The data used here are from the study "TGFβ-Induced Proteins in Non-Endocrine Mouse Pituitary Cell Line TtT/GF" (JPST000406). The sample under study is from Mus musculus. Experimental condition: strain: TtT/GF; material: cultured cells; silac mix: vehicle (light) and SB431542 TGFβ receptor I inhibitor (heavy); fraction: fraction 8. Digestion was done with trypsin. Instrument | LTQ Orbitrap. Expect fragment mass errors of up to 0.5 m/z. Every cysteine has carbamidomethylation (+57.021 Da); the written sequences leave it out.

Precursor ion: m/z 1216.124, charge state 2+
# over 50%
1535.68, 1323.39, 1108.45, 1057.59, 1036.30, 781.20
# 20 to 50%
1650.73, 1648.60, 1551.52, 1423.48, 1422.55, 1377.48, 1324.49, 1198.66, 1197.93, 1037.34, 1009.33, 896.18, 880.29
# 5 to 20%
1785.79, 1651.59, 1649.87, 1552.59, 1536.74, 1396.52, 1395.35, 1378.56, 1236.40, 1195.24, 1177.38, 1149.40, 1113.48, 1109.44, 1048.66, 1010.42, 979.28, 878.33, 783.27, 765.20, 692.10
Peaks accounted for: 781.20 = y7, 880.29 = y8, 979.28 = y9, 1036.30 = y10, 1149.40 = y11, 1236.40 = y12, 1323.39 = y13, 1422.55 = y14, 1535.68 = y15, 1648.60 = y16, 1785.79 = y17, 1057.59 = y20²⁺, 783.27 = b7, 896.18 = b8, 1009.33 = b9, 1108.45 = b10, 1195.24 = b11, 1395.35 = b13, 1551.52 = b15, 1650.73 = b16, 765.20 = b7-H2O, 878.33 = b8-H2O, 1177.38 = b11-H2O, 1377.48 = b13-H2O, 1010.42 = b9 iso1, 1037.34 = y10 iso1, 1109.44 = b10 iso1, 1324.49 = y13 iso1, 1378.56 = b13-H2O iso1, 1396.52 = b13 iso1, 1423.48 = y14 iso1, 1536.74 = y15 iso1, 1552.59 = b15 iso1, 1651.59 = b16 iso1
Suggested sequence: STEPCAHLLVSSIGVVGTAEQNR[+6.0201]
Estimated probability: 99%
Other possibilities: none close
Formula: C95[13C]6H169N31O36S | Bond coverage: 12 of 22 | Measured neutral mass: 2430.233 Da | Order taken from the database: S1-E3, P4-A6, G17-R23